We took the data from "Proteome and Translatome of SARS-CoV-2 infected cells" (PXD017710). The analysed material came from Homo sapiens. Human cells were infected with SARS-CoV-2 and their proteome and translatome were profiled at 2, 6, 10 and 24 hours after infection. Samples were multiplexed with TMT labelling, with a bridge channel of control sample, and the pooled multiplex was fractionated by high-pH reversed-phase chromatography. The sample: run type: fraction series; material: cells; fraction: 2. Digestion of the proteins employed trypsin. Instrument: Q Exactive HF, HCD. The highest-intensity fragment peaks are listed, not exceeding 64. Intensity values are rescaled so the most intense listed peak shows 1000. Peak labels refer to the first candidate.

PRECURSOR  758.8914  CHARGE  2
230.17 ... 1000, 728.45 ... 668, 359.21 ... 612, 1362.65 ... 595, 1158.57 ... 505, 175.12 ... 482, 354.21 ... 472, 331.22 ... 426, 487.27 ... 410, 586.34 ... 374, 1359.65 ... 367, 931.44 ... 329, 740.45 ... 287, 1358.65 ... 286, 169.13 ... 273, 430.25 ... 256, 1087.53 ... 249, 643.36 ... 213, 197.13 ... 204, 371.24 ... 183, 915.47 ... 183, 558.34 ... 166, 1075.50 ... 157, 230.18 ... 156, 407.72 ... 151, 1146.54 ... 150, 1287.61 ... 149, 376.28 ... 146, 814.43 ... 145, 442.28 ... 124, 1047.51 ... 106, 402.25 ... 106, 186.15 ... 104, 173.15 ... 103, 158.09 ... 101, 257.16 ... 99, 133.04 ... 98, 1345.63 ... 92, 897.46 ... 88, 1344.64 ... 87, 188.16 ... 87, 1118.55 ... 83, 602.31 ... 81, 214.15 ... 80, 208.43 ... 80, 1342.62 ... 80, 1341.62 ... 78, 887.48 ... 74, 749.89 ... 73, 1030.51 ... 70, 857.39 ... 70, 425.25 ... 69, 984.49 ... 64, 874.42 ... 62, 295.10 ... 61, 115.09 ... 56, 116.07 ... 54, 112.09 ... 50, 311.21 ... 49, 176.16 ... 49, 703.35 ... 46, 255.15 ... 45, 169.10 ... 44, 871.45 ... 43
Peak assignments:
112.09  imm(R-NH3)
133.04  imm(C(cam))
158.09  y1-NH3+
169.10  int AP
169.13  int PV-CO
175.12  y1+
197.13  int PV
230.17  tag ion
257.16  y2-NH3+
331.22  a1+
354.21  y3-NH3+
359.21  b1+
371.24  y3+
402.25  a2+
425.25  y4-NH3+
430.25  b2+
442.28  y4+
487.27  b3+
558.34  a4+
586.34  b4+
602.31  y5+
643.36  b5+
703.35  y6+
749.89  p-H2O++
814.43  b7+
857.39  y8-NH3+
874.42  y8+
887.48  a8+
897.46  b8-H2O+
915.47  b8+
931.44  y9+
1030.51  y10+
1047.51  a9+
1075.50  b9+
1087.53  y11+
1118.55  a10+
1146.54  b10+
1158.57  y12+
Best candidate: (tmt)-EAGVGNGTC(cam)APVR
How sure: 0.99
Competing matches: none
Monoisotopic mass: 1515.7667 Da
Mass error: +1.0 ppm
Explained intensity: 67%
Bond coverage: 10 of 12
Protein: m7GpppX diphosphatase (DCPS, Q96C86)
Position in protein: 29-41
Residues whose order the peaks leave open: N6-G7, P11-V12